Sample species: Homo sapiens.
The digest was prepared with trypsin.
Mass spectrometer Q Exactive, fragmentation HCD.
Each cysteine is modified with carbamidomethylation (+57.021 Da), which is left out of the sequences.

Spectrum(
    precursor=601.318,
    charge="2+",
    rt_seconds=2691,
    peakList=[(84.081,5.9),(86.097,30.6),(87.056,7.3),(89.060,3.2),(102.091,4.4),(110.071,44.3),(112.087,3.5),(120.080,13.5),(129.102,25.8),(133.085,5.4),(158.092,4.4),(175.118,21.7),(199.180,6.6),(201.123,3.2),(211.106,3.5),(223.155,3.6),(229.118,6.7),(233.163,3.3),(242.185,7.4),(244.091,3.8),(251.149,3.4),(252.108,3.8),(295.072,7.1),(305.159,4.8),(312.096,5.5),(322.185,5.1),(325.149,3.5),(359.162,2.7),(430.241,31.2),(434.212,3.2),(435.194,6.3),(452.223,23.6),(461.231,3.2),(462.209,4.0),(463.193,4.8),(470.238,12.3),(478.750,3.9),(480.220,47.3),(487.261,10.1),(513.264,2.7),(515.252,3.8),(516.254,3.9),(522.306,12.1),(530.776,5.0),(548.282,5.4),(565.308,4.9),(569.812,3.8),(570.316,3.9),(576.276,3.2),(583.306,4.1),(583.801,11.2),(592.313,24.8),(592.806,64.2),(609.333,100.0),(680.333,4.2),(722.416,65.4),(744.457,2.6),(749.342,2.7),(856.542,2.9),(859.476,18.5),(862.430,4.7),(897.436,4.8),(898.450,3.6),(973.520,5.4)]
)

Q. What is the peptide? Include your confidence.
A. {"(+27.99)-LSNHISSLFR": "85%", "another sequence or form": "15%"}

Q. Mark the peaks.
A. y1 at 175.118, y2 at 322.185, y4 at 522.306, y5 at 609.333, y6 at 722.416, y7 at 859.476, y7++ at 430.241, y8 at 973.520, y8++ at 487.261, y9++ at 530.776, b2 at 229.118, b4 at 480.220, b6 at 680.333, y1-NH3 at 158.092, y2-NH3 at 305.159, y8-NH3++ at 478.750, b2-H2O at 211.106, b3-H2O at 325.149, b4-H2O at 462.209, b4-NH3 at 463.193, b5-NH3 at 576.276, b8-H2O at 862.430, a2 at 201.123, a4 at 452.223, precursor-H2O++ at 592.313, precursor-NH3++ at 592.806, HI-CO internal at 223.155, HI internal at 251.149, NH internal at 252.108, immonium L/I at 86.097, immonium N at 87.056, immonium H at 110.071, immonium R-NH3 at 112.087, immonium F at 120.080

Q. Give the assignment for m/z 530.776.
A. The annotation at m/z 530.776 is y9++, which stands for the last 9 residues (SNHISSLFR), charge 2+.

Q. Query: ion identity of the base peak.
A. The annotation at m/z 609.333 is y5, which stands for the last 5 residues (SSLFR), charge 1+.

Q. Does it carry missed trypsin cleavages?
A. The peptide contains none.